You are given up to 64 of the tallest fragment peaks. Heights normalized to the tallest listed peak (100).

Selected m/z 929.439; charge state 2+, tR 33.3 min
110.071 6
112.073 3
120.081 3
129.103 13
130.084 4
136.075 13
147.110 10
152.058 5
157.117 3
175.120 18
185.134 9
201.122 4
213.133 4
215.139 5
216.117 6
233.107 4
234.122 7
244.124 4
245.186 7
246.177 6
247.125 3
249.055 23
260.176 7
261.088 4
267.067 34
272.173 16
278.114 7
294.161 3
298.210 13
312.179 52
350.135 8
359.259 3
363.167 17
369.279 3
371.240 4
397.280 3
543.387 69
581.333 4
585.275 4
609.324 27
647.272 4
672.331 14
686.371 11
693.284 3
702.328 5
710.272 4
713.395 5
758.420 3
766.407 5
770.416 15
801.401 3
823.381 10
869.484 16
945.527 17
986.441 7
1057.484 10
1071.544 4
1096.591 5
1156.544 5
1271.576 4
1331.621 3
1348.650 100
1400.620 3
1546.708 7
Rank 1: KSLEEDVAYHTTGDHR (near certain)
Modified residues: none
Bond coverage: 9 of 15
Measured neutral mass: 1856.863 Da
Order not fixed by the main ion series: K1-E4, H10-T11, T12-D14
Peak assignments:
- y2+, 312.179
- y1+, 175.120
- immonium Y, 136.075
- y7+, 823.381
- y9+, 1057.484
- b14+, 1546.708
- y8+, 986.441
- immonium H, 110.071
- b6+, 702.328
- y10+, 1156.544
- y11+, 1271.576
- y5+, 585.275
- b7+, 801.401
- y12+, 1400.620

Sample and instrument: The origin of the sample is Solanum tuberosum. Experimental condition: material: tuber tissue. Digestion: trypsin. Instrument of acquisition: Q Exactive.